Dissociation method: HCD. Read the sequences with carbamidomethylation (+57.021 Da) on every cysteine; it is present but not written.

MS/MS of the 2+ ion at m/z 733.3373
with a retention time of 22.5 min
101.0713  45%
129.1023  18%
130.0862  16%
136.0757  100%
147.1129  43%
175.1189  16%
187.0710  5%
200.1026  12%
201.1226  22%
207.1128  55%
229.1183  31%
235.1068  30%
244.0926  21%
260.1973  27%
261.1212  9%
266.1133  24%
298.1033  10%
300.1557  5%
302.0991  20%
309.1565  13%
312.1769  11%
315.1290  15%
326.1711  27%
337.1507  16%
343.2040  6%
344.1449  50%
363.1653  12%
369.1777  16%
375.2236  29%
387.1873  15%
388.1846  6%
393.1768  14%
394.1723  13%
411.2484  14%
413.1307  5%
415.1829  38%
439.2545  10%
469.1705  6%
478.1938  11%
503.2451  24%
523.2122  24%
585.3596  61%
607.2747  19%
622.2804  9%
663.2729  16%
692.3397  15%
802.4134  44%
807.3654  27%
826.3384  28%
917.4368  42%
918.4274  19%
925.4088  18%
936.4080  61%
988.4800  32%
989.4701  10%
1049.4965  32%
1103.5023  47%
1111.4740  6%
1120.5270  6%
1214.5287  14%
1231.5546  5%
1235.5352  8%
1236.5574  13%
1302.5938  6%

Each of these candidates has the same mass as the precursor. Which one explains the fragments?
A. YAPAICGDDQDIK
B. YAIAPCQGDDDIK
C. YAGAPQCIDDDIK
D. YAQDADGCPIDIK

Choice D (YAQDADGCPIDIK).

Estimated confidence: 99%
Ions assigned: 101.0713 -> imm. Q, 129.1023 -> y1-H2O, 130.0862 -> y1-NH3, 136.0757 -> imm. Y, 147.1129 -> y1, 187.0710 -> int(DA), 200.1026 -> int(AQ), 201.1226 -> int(ID-CO), 207.1128 -> a2, 229.1183 -> int(ID), 235.1068 -> b2, 244.0926 -> int(QD), 260.1973 -> y2, 302.0991 -> int(DAD), 315.1290 -> int(AQD), 326.1711 -> int(PID), 363.1653 -> b3, 375.2236 -> y3, 439.2545 -> int(PIDI), 478.1938 -> b4, 585.3596 -> y5, 607.2747 -> y11-H2O++, 802.4134 -> y7, 917.4368 -> y8, 988.4800 -> y9, 1103.5023 -> y10, 1214.5287 -> y11-NH3, 1231.5546 -> y11, 1302.5938 -> y12